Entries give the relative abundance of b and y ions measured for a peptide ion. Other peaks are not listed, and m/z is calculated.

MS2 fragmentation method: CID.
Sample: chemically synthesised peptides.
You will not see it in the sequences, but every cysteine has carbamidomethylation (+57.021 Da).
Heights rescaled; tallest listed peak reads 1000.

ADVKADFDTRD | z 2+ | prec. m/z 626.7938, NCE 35
967.448   50 y8
862.394   340 b8
839.353   420 y7
768.316   160 y6
747.367   20 b7
653.289   100 y5
600.299   60 b6
591.275   30 y10++
560.275   160 b10++
533.762   1000 y9++
506.221   30 y4
485.272   60 b5
484.228   180 y8++
414.235   40 b4
391.194   430 y3
384.662   10 y6++

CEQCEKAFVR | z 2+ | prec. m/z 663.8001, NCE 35
1166.562   29 y9
1152.481   333 b9
1053.413   130 b8
1037.520   638 y8
909.461   957 y7
906.344   275 b7
835.307   101 b6
749.430   464 y6
707.212   261 b5
620.388   898 y5
583.785   174 y9++
578.170   261 b4
576.744   87 b9++
527.210   29 b8++
519.263   478 y8++
492.293   1000 y4
455.234   58 y7++
421.256   710 y3
418.139   362 b3
290.081   304 b2
274.187   217 y2

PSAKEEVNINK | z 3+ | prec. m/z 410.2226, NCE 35
855.421   42 b8
845.436   42 y7
741.378   21 b7
716.394   21 y6
642.309   42 b6
587.351   146 y5
566.304   1000 y10++
541.777   21 b10++
522.788   333 y9++
488.283   229 y4
487.269   62 y8++
484.756   125 b9++
428.214   62 b8++
384.224   62 b4
374.240   83 y3
371.193   125 b7++
321.658   42 b6++
261.156   62 y2
244.645   42 y4++
185.092   42 b2
147.113   42 y1

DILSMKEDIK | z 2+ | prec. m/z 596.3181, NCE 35
1045.523   70 b9
963.518   150 y8
932.439   1000 b8
850.434   290 y7
817.412   90 b7
763.402   90 y6
632.361   70 y5
560.275   20 b5
538.805   170 y9++
504.266   50 y4
482.263   220 y8++
466.723   20 b8++
429.234   30 b4
425.721   30 y7++
375.224   30 y3
342.202   30 b3
260.197   460 y2
229.118   80 b2

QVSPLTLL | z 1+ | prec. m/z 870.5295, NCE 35
742.471   80 y7
739.435   1000 b7
643.403   520 y6
626.351   210 b6
556.370   960 y5
525.303   100 b5
346.234   10 y3
315.166   20 b3

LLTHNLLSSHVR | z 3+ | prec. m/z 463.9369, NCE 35
925.521   57 y8
811.478   23 y7
805.493   34 b7
698.394   91 y6
692.409   182 b6
638.860   216 y11++
608.346   23 b11++
585.310   602 y5
582.318   1000 y10++
579.325   80 b5
558.812   34 b10++
531.794   295 y9++
498.278   136 y4
446.766   284 b8++
411.246   102 y3
406.243   23 y7++
403.250   45 b7++
349.701   57 y6++
346.708   45 b6++
328.223   34 b3
293.159   102 y5++
290.166   11 b5++
274.187   45 y2
249.643   45 y4++
227.175   125 b2
206.127   34 y3++
175.119   68 y1

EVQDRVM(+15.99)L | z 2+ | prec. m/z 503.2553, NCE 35
876.461   20 y7
874.409   39 b7
777.392   431 y6
727.373   373 b6
649.334   471 y5
628.305   157 b5
534.307   157 y4
472.204   274 b4
438.734   137 y7++
437.708   1000 b7++
389.200   431 y6++
378.206   333 y3
364.190   39 b6++
357.177   78 b3
325.171   39 y5++
314.656   20 b5++
279.137   941 y2
229.118   157 b2

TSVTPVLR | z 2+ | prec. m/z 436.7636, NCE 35
771.472   38 y7
698.408   25 b7
684.440   900 y6
585.324   1000 b6
486.256   12 b5
484.324   938 y4
389.203   375 b4
387.271   25 y3
386.240   38 y7++
342.724   150 y6++
293.190   25 y5++
288.203   150 y2
242.666   88 y4++
189.087   337 b2
175.119   75 y1

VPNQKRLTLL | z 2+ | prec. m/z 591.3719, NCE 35
1082.668   10 y9
985.615   110 y8
937.558   30 b8
871.572   100 y7
836.510   30 b7
743.514   100 y6
723.426   30 b6
615.419   110 y5
567.325   40 b5
541.838   1000 y9++
525.825   550 b9++
493.311   220 y8++
469.283   120 b8++
459.318   40 y4
439.230   30 b4
436.290   30 y7++
418.759   30 b7++
311.171   10 b3
245.186   20 y2
197.128   20 b2

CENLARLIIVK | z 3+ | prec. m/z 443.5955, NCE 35
1083.598   27 b9
970.514   40 b8
857.430   27 b7
591.837   40 b10++
585.433   307 y5
542.303   147 b9++
520.353   1000 y9++
517.208   40 b4
485.761   133 b8++
472.349   107 y4
463.331   133 y8++
429.219   107 b7++
406.789   320 y7++
404.123   40 b3
372.677   67 b6++
371.271   40 y6++
359.265   107 y3
290.081   80 b2
246.181   53 y2
147.113   67 y1

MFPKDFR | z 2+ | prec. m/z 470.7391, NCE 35
809.430   30 y6
662.362   750 y5
619.291   790 b5
565.309   30 y4
437.214   50 y3
405.219   70 y6++
331.685   770 y5++
322.187   1000 y2
279.116   140 b2
175.119   30 y1

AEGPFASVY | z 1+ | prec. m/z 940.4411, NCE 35
869.404   22 y8
759.367   1000 b8
740.361   382 y7
683.340   146 y6
660.299   202 b7
573.267   315 b6
502.230   90 b5
439.219   34 y4
368.182   11 y3

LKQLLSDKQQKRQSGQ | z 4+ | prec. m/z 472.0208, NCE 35
822.445   71 y14++
798.472   71 b7
703.385   48 y6
701.873   190 y12++
645.331   595 y11++
601.815   143 y10++
596.413   48 b5
591.846   571 b10++
580.336   452 b15+++
575.290   71 y5
561.328   48 b14+++
548.632   690 y14+++
544.302   214 y9++
532.318   24 b13+++
527.816   95 b9++
505.946   95 y13+++
483.329   214 b4
480.254   24 y8++
463.787   1000 b8++
430.557   167 y11+++
419.188   48 y4
401.546   48 y10+++
370.245   71 b3
363.204   143 y9+++
352.196   48 y6++
342.226   24 b6++
298.710   95 b5++
242.186   167 b2
147.076   48 y1